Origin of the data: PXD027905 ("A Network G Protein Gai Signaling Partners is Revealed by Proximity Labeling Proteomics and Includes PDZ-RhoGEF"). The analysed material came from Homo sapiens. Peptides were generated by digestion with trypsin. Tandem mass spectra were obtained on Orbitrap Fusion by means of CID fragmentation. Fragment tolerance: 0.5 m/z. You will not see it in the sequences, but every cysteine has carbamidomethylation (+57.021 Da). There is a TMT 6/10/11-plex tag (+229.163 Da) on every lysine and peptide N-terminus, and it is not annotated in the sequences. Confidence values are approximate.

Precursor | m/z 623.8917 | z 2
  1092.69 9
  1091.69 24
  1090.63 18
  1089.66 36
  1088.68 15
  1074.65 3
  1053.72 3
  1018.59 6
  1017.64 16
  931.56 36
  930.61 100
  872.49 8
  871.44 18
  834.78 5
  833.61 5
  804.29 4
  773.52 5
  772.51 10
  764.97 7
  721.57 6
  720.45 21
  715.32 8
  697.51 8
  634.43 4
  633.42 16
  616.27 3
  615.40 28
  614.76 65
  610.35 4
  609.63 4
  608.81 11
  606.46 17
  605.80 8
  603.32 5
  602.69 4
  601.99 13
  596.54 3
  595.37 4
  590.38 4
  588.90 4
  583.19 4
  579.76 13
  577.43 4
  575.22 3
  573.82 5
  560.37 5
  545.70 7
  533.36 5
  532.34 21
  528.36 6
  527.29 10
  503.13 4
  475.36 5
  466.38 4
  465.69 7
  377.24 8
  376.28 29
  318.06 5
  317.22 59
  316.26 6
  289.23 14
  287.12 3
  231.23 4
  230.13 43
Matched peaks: 930.61 (y7), 614.76 (parent-18^2+), 317.22 (b1), 931.56 (y7 isotope), 376.28 (y1), 532.34 (y3), 720.45 (y5), 871.44 (b7), 633.42 (y4), 289.23 (a1), 527.29 (b3), 772.51 (b6), 377.24 (y1 isotope), 872.49 (b7 isotope), 715.32 (b5), 697.51 (b5-18), 721.57 (y5 isotope), 533.36 (y3 isotope), 773.52 (b6 isotope), 475.36 (y2), 833.61 (y6), 634.43 (y4 isotope)
Rank 1: SPLSTGVK, near certain, 99%
Mods: only the fixed ones
Precursor mass error: -0.8 ppm
Share of listed intensity explained: 55%
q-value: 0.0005
Source protein: Protein TASOR 2 (TASOR2, Q5VWN6)
Location: 158-165
Organism: Homo sapiens
Neutral mass: 1245.769 Da